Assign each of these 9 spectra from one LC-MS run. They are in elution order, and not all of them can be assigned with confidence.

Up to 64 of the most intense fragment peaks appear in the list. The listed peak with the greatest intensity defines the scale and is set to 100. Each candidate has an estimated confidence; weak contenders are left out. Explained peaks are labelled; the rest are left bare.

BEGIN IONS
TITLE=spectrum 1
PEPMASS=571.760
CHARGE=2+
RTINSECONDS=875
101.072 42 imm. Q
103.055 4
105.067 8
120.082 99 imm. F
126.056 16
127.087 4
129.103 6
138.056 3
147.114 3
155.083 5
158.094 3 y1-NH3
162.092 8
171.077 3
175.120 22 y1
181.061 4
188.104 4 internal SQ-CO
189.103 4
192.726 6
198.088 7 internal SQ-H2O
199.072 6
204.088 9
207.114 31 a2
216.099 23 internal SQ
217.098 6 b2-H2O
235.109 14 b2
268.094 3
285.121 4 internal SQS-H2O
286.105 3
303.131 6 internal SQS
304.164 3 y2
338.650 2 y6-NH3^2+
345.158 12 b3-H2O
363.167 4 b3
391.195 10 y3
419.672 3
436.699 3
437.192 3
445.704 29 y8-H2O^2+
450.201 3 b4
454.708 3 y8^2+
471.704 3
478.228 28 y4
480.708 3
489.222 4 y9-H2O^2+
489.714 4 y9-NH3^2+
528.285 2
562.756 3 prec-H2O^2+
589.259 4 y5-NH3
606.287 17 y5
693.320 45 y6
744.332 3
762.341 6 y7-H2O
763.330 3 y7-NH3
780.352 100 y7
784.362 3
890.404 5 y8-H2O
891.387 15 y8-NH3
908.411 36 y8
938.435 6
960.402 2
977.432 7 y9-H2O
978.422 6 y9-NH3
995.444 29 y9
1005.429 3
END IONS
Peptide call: FSQSSQSSQ(deam)R (0.99)
Mods: deamidation on Q9
Calculated monoisotopic mass: 1141.5000 Da
Matched intensity: 83%
Bond coverage: 9 of 9
Residues whose order the peaks leave open: none

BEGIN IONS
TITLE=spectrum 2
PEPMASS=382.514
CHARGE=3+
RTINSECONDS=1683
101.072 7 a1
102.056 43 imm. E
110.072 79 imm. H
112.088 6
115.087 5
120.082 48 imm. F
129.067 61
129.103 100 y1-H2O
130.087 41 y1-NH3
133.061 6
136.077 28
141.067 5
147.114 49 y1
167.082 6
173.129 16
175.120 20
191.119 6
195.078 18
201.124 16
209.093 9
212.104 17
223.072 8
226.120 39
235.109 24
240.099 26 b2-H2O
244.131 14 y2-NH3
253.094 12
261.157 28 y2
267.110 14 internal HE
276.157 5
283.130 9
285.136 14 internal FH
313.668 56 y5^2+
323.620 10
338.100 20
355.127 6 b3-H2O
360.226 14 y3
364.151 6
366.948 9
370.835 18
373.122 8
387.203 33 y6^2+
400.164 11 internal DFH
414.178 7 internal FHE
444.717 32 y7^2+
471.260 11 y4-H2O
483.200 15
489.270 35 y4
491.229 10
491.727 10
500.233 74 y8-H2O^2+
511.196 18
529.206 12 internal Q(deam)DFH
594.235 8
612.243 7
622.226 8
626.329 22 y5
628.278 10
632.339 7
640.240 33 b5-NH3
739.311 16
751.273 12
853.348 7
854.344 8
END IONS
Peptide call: QQ(deam)DFHEVNK (0.60); alternatively Q(deam)QDFHEVNK (0.35)

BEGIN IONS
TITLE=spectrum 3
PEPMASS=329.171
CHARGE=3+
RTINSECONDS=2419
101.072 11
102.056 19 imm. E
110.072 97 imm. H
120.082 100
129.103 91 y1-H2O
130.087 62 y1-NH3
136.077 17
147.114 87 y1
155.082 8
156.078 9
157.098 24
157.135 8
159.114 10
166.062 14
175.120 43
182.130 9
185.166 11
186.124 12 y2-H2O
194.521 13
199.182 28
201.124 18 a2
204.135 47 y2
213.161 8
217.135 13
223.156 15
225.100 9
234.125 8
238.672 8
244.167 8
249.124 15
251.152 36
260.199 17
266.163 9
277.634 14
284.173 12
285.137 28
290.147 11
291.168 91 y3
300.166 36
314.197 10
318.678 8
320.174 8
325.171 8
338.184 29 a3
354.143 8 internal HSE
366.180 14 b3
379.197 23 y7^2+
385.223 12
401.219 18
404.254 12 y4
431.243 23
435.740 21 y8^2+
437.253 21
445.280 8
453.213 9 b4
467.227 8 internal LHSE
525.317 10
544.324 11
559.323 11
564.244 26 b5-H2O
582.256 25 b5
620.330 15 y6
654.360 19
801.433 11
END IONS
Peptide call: N(deam)LHSEISGK (0.99)
Mods: deamidation on N1
Calculated monoisotopic mass: 984.4876 Da
Matched intensity: 49%
Bond coverage: 8 of 8
Residues whose order the peaks leave open: none

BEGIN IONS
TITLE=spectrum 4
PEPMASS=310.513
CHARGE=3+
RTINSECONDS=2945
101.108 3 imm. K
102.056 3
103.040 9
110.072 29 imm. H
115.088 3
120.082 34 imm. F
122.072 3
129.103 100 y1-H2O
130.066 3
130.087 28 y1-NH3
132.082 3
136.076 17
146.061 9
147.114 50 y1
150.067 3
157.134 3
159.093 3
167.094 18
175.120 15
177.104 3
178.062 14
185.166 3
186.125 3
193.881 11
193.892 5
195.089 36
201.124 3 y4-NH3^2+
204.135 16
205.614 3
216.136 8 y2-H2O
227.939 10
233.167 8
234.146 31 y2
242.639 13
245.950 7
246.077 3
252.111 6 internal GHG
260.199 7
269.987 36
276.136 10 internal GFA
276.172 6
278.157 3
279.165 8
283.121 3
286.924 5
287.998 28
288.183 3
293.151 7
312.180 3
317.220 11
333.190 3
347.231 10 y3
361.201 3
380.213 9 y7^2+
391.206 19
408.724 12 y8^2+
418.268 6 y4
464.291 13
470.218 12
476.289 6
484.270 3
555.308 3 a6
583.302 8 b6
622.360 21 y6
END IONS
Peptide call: IGHGFALSK (0.99)
Mods: none
Calculated monoisotopic mass: 928.5131 Da
Matched intensity: 48%
Bond coverage: 7 of 8
Residues whose order the peaks leave open: G4-F5

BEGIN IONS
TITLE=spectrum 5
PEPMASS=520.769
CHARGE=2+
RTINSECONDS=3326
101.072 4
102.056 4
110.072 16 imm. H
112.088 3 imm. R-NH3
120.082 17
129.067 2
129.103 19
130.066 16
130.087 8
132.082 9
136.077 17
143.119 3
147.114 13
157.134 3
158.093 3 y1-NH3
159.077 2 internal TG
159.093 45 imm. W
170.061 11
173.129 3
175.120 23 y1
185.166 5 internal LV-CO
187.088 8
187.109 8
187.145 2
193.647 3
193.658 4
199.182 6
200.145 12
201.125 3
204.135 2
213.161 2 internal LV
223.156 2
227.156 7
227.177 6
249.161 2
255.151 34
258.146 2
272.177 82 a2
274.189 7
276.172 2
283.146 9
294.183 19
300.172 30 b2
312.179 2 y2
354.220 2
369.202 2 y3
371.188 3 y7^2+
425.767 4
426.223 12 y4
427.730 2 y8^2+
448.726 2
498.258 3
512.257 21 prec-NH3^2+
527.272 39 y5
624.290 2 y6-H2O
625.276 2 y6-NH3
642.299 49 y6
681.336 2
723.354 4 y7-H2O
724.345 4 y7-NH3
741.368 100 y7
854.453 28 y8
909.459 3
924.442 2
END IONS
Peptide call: WLVDTGGHR (0.99)
Mods: none
Calculated monoisotopic mass: 1039.5199 Da
Matched intensity: 63%
Bond coverage: 8 of 8
Residues whose order the peaks leave open: none

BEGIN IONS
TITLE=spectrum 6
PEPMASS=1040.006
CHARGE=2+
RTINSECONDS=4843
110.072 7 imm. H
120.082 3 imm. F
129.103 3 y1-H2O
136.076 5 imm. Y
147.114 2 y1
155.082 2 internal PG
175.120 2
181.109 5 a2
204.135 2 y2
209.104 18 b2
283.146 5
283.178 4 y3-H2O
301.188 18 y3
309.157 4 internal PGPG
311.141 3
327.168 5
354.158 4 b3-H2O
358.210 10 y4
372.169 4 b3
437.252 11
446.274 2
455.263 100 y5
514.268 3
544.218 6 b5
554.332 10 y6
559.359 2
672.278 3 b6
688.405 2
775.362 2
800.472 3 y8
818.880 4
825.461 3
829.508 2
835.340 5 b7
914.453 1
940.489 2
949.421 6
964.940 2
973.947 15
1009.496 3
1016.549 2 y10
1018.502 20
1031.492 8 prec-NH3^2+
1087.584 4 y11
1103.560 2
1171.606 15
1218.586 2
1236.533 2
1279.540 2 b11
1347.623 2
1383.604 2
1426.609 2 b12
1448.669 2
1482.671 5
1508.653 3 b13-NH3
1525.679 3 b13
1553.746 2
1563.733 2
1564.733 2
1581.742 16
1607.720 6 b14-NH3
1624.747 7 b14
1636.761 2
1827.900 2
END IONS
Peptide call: HAYGDQYR(cit)ATDFVVPGPGK (0.55); alternatively HAYGDQ(deam)YRATDFVVPGPGK (0.40)

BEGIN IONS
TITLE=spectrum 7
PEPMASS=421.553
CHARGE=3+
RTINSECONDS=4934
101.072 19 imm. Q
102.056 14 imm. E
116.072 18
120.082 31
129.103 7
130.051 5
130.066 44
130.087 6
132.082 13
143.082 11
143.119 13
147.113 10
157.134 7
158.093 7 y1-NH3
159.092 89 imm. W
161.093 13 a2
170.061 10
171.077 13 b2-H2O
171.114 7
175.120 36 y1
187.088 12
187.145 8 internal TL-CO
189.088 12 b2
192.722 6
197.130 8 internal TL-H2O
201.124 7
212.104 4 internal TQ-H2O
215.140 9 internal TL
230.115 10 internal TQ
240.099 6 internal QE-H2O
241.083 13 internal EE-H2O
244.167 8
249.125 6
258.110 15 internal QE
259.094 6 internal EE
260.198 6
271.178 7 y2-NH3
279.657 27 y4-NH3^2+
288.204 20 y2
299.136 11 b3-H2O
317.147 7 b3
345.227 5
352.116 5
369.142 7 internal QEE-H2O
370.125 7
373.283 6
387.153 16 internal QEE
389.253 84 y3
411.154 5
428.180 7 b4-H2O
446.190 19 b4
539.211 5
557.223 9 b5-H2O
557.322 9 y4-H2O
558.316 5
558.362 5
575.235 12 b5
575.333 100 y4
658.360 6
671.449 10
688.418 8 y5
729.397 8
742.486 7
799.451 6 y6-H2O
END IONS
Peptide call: STQEEIWTLR (0.99)
Mods: none
Calculated monoisotopic mass: 1261.6303 Da
Matched intensity: 68%
Bond coverage: 8 of 9
Residues whose order the peaks leave open: S1-T2

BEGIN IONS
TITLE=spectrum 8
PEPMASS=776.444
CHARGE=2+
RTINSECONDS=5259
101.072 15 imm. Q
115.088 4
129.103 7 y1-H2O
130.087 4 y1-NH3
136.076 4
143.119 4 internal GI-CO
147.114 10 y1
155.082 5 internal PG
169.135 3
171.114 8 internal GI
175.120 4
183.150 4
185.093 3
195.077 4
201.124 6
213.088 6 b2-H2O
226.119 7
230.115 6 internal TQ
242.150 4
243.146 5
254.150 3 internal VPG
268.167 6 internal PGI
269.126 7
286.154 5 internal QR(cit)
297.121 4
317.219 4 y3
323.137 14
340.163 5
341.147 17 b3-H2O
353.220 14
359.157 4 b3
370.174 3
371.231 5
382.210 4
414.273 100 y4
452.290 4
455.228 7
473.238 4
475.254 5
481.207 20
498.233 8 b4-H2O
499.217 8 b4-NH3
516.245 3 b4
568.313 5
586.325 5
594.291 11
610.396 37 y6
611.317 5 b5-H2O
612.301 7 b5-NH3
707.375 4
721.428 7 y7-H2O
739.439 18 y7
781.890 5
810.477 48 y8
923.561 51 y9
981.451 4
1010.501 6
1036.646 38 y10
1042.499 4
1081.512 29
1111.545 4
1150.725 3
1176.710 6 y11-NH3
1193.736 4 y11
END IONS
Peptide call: ETQR(cit)LLAEPVPGIK (0.99)
Mods: citrullination on R4
Calculated monoisotopic mass: 1550.8668 Da
Matched intensity: 67%
Bond coverage: 9 of 13
Residues whose order the peaks leave open: E1-Q3, P9-V10, G12-I13

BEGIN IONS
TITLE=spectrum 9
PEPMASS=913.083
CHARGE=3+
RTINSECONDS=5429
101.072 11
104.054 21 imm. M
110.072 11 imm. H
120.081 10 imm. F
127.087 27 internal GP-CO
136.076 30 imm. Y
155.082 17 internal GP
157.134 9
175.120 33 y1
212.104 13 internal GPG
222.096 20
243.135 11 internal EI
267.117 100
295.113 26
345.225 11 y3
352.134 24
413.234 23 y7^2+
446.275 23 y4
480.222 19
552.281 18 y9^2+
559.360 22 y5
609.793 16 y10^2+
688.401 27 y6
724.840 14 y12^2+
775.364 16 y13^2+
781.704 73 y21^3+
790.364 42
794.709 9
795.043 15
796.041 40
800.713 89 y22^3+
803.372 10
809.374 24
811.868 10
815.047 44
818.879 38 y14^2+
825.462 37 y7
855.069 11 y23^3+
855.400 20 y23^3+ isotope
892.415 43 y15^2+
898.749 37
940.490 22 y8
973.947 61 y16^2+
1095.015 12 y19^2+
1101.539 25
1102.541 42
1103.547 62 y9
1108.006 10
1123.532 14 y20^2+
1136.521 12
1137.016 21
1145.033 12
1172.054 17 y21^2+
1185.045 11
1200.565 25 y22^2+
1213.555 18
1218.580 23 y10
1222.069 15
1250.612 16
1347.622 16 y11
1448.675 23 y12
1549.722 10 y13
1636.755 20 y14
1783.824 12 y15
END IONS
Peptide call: (carb)-MYGPGGGKYFSTTEDYDHEITGLR (0.98)
Mods: carbamylation on the N-terminus
Calculated monoisotopic mass: 2736.2126 Da
Matched intensity: 61%
Bond coverage: 20 of 23
Residues whose order the peaks leave open: G6-K8, G22-L23

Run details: This one is from Homo sapiens. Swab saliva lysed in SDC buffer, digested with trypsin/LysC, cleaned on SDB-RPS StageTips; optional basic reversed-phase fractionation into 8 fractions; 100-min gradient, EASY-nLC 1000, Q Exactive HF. The sample: material: saliva; clinical group: healthy; fraction: 4. The digest was prepared with trypsin. Fragmentation = HCD.